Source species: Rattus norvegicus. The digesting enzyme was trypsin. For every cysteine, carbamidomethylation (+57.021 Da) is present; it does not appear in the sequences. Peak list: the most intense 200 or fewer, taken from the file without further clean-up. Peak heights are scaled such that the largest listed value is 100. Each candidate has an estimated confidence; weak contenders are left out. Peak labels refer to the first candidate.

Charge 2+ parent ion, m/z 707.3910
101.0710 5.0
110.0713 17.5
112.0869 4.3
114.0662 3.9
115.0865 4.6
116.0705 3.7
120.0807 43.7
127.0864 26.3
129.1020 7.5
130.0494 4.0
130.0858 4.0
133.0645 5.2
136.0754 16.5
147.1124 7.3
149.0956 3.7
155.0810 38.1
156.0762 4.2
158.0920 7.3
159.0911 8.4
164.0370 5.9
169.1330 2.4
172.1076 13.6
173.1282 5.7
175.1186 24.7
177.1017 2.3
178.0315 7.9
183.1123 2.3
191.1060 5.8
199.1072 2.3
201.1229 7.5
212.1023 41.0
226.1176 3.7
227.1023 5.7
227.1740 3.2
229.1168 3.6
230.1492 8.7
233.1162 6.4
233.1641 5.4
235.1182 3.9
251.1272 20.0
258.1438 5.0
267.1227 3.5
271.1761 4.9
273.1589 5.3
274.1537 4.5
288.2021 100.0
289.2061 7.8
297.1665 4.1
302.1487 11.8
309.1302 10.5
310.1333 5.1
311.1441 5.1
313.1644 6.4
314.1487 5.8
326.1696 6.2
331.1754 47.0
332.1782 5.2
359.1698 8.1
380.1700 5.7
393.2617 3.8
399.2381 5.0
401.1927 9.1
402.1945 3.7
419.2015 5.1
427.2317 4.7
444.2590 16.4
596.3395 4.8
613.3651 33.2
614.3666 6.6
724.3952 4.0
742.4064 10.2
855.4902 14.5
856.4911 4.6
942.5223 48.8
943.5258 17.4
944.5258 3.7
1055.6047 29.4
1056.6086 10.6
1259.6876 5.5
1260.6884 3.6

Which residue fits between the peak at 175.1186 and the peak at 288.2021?
Difference 113.0835, in line with leucine or isoleucine (L/I) (residue mass 113.0841).

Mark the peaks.
175.1186: y1 +R
288.2021: y2 +L
613.3651: y5 +PLD
742.4064: y6 +E
855.4902: y7 +I
942.5223: y8 +S
1055.6047: y9 +L
1259.6876: y11 +GF
155.0810: b2 +GP
212.1023: b3 +G
359.1698: b4 +F
158.0920: y1-NH3
271.1761: y2-NH3
596.3395: y5-NH3
724.3952: y6-H2O
127.0864: a2
331.1754: a4
173.1282: int LS-CO
183.1123: int LS-H2O
199.1072: int EP-CO
201.1229: int LS
227.1023: int EP
229.1168: int LD
302.1487: int PGF
326.1696: int PLD
112.0869: Imm-R-NH3
120.0807: Imm-F
289.2061: y2 isotope
332.1782: a4 isotope
614.3666: y5 isotope
856.4911: y7 isotope
943.5258: y8 isotope
944.5258: y8 2nd isotope
1056.6086: y9 isotope
1260.6884: y11 isotope

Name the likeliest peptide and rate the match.
GPGFLSIEPLDLR
Match probability: 99%
Other contenders: n/a

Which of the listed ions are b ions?
b2, b3 and b4.

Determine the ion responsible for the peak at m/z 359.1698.
Peak m/z 359.1698 -> b4: the first 4 residues (GPGF), charge 1+.

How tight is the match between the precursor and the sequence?
theoretical_mz=707.3905; error=+0.8 ppm.